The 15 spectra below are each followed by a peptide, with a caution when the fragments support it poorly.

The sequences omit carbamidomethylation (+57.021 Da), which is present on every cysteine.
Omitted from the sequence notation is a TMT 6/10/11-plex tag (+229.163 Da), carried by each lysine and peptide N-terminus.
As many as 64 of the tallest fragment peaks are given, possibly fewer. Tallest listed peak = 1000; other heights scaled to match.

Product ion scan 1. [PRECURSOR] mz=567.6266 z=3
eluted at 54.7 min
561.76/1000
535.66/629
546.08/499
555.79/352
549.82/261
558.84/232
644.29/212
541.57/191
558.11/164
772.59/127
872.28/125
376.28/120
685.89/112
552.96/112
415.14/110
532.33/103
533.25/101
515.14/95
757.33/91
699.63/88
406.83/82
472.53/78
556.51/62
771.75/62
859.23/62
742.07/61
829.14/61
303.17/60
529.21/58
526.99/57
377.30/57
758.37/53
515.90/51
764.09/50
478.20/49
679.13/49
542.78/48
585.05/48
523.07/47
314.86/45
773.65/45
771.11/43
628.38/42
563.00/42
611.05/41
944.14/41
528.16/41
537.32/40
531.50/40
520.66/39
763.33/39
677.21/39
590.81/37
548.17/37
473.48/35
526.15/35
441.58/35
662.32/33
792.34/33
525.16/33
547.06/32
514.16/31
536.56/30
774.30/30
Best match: unidentified
Observed mass: 1699.858 Da

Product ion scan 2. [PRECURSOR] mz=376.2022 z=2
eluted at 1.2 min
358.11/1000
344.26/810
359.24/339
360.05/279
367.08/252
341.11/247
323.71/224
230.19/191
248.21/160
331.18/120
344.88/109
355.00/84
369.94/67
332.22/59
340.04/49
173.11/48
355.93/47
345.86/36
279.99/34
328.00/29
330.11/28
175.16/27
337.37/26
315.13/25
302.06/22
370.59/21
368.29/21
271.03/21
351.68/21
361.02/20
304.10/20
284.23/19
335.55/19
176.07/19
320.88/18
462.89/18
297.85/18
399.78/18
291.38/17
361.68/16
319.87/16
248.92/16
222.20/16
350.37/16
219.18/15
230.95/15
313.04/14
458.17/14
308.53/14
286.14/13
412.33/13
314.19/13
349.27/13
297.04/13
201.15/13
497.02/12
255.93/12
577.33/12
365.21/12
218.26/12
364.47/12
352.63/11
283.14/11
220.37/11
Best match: not identified
Observed mass: 750.390 Da

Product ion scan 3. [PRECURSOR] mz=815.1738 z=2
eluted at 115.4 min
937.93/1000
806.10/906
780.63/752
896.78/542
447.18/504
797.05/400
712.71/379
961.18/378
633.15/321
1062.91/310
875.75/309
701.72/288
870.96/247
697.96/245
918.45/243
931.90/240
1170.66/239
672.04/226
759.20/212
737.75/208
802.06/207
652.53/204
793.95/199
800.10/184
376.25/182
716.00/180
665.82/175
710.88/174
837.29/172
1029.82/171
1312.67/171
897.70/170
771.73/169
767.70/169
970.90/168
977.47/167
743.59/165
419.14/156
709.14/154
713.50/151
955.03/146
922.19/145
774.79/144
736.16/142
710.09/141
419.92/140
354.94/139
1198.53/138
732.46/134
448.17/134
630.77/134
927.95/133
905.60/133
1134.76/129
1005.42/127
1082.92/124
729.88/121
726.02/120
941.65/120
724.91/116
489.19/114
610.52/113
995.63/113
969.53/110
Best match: not identified
Observed mass: 1628.333 Da

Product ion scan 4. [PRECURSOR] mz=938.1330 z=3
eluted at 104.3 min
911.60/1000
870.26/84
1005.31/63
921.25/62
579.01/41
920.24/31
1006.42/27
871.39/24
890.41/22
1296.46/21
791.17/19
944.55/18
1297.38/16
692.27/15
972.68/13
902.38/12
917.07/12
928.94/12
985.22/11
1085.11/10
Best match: no peptide assigned
Observed mass: 2811.377 Da

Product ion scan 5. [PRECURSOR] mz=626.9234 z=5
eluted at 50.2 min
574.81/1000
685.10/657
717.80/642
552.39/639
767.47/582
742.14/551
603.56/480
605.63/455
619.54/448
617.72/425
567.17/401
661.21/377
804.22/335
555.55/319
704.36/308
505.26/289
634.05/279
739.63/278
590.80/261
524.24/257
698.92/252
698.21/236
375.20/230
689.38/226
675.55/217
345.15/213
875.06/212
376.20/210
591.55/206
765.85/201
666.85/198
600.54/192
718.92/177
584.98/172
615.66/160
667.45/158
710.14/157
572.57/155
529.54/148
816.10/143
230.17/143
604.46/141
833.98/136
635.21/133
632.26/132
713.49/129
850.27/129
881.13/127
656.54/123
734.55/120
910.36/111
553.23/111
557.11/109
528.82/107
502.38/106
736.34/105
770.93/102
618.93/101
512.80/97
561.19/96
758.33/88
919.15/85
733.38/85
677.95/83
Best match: unassigned
Observed mass: 3129.581 Da

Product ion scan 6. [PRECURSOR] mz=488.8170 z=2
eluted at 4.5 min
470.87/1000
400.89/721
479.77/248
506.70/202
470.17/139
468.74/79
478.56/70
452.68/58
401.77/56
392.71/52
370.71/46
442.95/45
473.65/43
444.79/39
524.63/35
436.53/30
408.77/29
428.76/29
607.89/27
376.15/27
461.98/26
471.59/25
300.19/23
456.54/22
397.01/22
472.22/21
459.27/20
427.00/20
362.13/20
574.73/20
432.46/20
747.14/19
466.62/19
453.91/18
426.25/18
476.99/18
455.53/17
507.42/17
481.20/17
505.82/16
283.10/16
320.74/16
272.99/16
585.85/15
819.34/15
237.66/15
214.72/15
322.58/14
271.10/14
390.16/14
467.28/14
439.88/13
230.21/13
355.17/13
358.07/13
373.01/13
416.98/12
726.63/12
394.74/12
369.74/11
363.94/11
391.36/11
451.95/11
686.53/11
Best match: none found
Observed mass: 975.619 Da

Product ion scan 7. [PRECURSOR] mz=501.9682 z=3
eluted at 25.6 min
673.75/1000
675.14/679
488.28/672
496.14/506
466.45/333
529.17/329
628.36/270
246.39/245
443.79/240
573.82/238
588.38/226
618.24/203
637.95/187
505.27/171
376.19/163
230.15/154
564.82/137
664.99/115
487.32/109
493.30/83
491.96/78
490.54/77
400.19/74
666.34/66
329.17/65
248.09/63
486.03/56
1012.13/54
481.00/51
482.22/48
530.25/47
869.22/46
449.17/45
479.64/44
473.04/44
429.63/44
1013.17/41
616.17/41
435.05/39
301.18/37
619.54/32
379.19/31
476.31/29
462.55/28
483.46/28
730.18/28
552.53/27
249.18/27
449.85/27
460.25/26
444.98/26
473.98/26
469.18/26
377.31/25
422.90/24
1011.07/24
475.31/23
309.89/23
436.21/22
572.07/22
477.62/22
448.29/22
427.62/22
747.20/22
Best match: VAESNRLEK (0.95)
Bond coverage: 6 of 8 | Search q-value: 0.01 | Protein: RIMS-binding protein 2 (Rimbp2, Q80U40) | Observed mass: 1502.883 Da | Order taken from the database: S4-R6
What each peak is: 376.19 y1; 505.27 y2; 618.24 y3; 488.28 y6 2+; 588.38 y8 2+; 329.17 b1; 400.19 b2; 529.17 b3; 443.79 b6 2+; 564.82 b8 2+; 487.32 y2-H2O; 301.18 a1; 496.14 p-H2O 3+; 377.31 y1 13C; 530.25 b3 13C

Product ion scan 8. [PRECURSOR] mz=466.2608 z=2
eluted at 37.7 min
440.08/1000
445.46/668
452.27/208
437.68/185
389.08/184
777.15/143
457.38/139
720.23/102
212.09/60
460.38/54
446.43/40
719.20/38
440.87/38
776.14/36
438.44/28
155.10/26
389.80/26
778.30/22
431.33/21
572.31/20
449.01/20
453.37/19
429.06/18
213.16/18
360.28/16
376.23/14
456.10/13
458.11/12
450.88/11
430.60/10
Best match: no reliable match
Observed mass: 930.507 Da

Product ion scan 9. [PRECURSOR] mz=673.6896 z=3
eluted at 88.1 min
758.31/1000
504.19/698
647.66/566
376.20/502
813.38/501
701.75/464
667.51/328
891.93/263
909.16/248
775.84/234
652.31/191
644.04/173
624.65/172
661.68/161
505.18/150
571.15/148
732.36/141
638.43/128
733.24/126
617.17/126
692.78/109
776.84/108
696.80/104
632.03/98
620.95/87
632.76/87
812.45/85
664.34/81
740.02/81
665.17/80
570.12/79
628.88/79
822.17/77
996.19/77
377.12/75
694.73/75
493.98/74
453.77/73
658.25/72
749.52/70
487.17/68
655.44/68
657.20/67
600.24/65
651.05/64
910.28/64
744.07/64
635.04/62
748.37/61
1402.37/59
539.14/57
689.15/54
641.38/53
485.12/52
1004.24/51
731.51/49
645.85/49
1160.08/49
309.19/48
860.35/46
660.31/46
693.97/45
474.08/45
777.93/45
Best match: LMSQGYSYQDIQK (0.90)
Bond coverage: 7 of 12 | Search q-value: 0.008 | Protein: E3 ubiquitin-protein ligase CBL (Cbl, P22682) | Observed mass: 2018.047 Da | Order taken from the database: L1-M2, S3-Q4, G5-Y8
What each peak is: 376.20 y1; 504.19 y2; 617.17 y3; 309.19 y3 2+; 732.36 y4; 860.35 y5; 474.08 b2; 689.15 b4; 644.04 b9 2+; 701.75 b10 2+; 758.31 b11 2+; 487.17 y2-NH3; 600.24 y3-NH3; 571.15 b8-H2O 2+; 692.78 b10-H2O 2+; 813.38 b12-H2O 2+; 667.51 p-H2O 3+; 377.12 y1 13C; 505.18 y2 13C

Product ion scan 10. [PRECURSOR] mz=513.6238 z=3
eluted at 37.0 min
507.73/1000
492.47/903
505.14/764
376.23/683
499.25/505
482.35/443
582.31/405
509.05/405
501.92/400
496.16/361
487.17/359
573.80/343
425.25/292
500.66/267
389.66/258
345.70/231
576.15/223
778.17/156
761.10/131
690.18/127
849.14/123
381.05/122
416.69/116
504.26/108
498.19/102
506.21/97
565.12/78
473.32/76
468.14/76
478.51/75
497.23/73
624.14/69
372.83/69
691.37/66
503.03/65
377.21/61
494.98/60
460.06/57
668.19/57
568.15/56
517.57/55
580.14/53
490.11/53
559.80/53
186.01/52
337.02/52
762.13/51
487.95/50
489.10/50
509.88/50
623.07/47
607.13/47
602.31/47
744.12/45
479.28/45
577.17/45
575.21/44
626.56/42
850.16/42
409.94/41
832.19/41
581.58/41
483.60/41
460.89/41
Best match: unknown
Observed mass: 1537.850 Da

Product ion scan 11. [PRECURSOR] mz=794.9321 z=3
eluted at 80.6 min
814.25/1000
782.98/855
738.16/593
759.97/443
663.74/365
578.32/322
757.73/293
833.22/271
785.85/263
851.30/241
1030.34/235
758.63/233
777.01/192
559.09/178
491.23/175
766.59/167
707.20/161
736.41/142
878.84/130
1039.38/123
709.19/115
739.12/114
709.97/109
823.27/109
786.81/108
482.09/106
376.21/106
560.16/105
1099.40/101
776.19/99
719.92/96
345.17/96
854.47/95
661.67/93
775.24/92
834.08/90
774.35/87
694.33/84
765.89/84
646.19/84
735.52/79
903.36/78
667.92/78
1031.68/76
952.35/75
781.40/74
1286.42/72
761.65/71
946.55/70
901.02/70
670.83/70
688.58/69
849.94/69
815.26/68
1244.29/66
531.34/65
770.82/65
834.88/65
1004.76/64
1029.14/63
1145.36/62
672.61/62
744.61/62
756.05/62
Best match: no confident match
Observed mass: 2381.774 Da

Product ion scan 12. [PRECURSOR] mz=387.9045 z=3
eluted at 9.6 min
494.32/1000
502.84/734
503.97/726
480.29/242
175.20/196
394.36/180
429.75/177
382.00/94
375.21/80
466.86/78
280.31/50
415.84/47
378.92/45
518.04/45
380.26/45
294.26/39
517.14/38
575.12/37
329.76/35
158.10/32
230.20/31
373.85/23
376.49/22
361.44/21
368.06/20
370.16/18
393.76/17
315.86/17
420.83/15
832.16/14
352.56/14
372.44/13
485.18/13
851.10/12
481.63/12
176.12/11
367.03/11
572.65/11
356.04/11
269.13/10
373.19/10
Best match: QATGGAAK (0.40); or TQAGAGAK (0.20)
Another sequence also explains some of the peaks.
Observed mass: 1160.692 Da
What each peak is (first sequence): 376.49 y1; 294.26 b4 2+; 382.00 p-H2O 3+

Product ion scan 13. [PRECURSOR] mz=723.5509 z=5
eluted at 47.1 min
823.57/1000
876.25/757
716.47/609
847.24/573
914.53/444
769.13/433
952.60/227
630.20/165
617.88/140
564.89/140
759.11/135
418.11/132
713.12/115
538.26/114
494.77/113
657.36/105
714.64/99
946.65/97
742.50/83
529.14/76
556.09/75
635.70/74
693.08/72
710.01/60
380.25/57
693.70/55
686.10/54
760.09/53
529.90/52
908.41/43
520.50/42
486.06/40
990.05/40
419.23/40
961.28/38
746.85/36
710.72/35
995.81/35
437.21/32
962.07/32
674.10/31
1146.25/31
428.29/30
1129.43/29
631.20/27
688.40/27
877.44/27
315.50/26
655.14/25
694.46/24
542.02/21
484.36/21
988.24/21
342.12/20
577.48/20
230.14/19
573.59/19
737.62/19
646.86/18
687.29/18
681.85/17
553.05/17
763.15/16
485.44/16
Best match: TSPDENDSAYQVRPVCDCQAHLLWNRPR (0.90)
Bond coverage: 10 of 27 | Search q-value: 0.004 | Protein: Protein arginine N-methyltransferase 7 (Prmt7, Q922X9) | Observed mass: 3612.718 Da | Order taken from the database: T1-S2, P3-D4, Q11-R13, P14-N25, R26-R28
What each peak is: 428.29 y3; 961.28 y15 2+; 769.13 y18 3+; 823.57 y19 3+; 876.25 y21 3+; 914.53 y22 3+; 418.11 b2; 630.20 b4; 759.11 b5; 988.24 b7; 494.77 b7 2+; 538.26 b8 2+; 1129.43 b9-NH3; 847.24 y20 3+ or b13 2+; 952.60 y23 3+ or y15-H2O 2+; 419.23 b2 13C; 631.20 b4 13C; 760.09 b5 13C

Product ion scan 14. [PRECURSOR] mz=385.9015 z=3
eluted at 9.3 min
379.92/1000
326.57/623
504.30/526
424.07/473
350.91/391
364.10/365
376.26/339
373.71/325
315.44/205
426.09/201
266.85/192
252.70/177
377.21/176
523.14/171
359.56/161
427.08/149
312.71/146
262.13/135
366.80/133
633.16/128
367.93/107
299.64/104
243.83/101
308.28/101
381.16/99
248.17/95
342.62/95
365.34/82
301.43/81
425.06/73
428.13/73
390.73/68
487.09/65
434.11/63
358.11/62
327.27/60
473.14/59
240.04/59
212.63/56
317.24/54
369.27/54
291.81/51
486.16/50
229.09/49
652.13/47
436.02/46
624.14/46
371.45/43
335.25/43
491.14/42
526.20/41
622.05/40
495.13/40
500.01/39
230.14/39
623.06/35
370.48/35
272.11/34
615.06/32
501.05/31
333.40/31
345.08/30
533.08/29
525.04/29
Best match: not identified
Observed mass: 1154.683 Da

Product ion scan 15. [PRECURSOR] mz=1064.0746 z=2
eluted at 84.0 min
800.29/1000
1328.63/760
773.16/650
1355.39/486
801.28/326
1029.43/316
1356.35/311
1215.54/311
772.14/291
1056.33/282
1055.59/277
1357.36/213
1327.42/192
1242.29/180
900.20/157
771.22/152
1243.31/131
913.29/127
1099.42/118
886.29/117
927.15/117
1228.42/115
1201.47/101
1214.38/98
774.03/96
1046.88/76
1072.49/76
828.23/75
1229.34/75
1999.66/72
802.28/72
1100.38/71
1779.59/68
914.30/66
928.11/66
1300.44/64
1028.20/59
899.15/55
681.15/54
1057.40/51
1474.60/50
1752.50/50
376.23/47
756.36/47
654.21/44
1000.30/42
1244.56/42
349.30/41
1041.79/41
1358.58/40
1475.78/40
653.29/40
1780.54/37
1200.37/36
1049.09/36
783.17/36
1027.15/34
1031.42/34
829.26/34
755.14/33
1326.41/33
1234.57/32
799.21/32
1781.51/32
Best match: none found
Observed mass: 2126.135 Da

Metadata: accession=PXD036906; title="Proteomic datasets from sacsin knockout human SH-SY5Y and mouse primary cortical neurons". The sample under study is from Mus musculus. Proteolytic enzyme: trypsin. Fragment ions were generated by CID. Fragment tolerance: 0.5 m/z.